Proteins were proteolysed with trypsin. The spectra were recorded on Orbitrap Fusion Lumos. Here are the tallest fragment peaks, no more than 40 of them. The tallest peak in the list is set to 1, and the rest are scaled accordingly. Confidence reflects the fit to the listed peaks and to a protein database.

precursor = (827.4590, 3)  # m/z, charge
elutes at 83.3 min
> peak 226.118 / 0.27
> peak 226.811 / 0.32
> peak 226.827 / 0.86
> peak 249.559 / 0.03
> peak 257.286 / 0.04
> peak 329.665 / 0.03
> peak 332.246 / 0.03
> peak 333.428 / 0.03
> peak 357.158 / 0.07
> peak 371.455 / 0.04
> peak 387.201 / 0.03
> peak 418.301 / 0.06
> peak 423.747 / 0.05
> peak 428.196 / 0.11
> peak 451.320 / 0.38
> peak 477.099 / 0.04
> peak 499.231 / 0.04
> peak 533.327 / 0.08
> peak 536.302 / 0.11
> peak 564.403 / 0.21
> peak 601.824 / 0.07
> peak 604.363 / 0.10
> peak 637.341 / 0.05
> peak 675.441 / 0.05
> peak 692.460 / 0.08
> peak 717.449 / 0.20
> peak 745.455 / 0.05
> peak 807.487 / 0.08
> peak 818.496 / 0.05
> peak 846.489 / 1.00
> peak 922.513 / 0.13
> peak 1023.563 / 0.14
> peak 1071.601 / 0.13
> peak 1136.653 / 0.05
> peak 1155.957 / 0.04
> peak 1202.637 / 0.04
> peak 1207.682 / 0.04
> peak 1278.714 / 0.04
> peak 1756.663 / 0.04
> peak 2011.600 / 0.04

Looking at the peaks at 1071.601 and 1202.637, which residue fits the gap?
Delta = 131.036; match: methionine (M) (residue mass 131.040).

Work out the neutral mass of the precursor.
In daltons, 2479.355, from (m/z − 1.00728) × 3.

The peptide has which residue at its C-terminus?
The residue is lysine (K).

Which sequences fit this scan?
[+304.2071]-IN[+0.9840]ALEPQMAALTDDQLK[+304.2071]
Assignment confidence: very high

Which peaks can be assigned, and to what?
226.12: int. PQ | 357.16: int. PQM | 418.30: b1 | 428.20: int. PQMA | 451.32: y1 | 499.23: int. PQMAA | 533.33: b2 | 564.40: y2 | 604.36: b3 | 675.44: y3-NH3 | 692.46: y3 | 717.45: b4 | 807.49: y4 | 818.50: a5 | 846.49: b5 | 922.51: y5 | 1023.56: y6 | 1071.60: b7 | 1136.65: y7 | 1202.64: b8 | 1207.68: y8 | 1278.71: y9

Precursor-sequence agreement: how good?
The calculated value is m/z 827.4569, and the resulting error is +2.5 ppm.

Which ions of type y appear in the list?
y1, y2, y3, y4, y5, y6, y7, y8 and y9.

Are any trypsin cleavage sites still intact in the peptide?
It has none.